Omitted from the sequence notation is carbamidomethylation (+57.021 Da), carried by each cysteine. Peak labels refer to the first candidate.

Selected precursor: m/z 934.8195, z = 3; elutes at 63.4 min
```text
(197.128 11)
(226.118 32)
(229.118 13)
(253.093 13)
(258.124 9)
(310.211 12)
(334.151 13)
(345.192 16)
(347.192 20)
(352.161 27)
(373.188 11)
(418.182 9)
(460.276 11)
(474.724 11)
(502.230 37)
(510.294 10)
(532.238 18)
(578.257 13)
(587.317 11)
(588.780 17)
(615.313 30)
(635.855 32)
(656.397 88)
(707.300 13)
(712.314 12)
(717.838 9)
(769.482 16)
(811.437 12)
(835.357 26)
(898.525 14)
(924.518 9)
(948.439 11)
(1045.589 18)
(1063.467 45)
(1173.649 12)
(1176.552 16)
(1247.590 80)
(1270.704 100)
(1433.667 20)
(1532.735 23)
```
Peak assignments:
ion	m/z
int. VP	197.13
int. PGA	226.12
int. ID	229.12
b2	253.09
int. AW	258.12
int. IPV	310.21
b3-H2O	334.15
y3	347.19
b3	352.16
int. PGAF	373.19
b7^2	418.18
y4	460.28
b8^2	474.72
int. PGAFE	502.23
int. PVIAE	510.29
b9^2	532.24
b5	578.26
b10^2	588.78
int. PGAFEI	615.31
y12^2	635.86
y6	656.40
b6	707.30
int. PEEQID	712.31
y7	769.48
b7	835.36
y8	898.53
b8	948.44
y9	1045.59
b9	1063.47
y11	1173.65
b10	1176.55
b11	1247.59
y12	1270.70
b12	1433.67
b13	1532.74
Proposed sequence: HDVPEEQIDLAWVPGAFEIPVIAEK (0.99)
Matched intensity: 94%; Bond coverage: 18 of 24; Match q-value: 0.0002; Protein: 6,7-dimethyl-8-ribityllumazine synthase (ribH, C7GB09); Protein positions: 42-66; Measured neutral mass: 2801.437 Da; Residues the ladder does not order: H1-D2, P4-E5, G15-A16, P20-V21, A23-K25

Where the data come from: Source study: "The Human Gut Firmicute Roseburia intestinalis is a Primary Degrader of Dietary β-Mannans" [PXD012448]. The sample was prepared from Roseburia intestinalis L1-82. Sample conditions: strain: L1-82; genome: PRJNA30005; medium: YCFA with 0.5% acetylated galactoglucomannan; time: mid-exponential phase. Digest: trypsin. Spectra were recorded on Q Exactive using HCD fragmentation.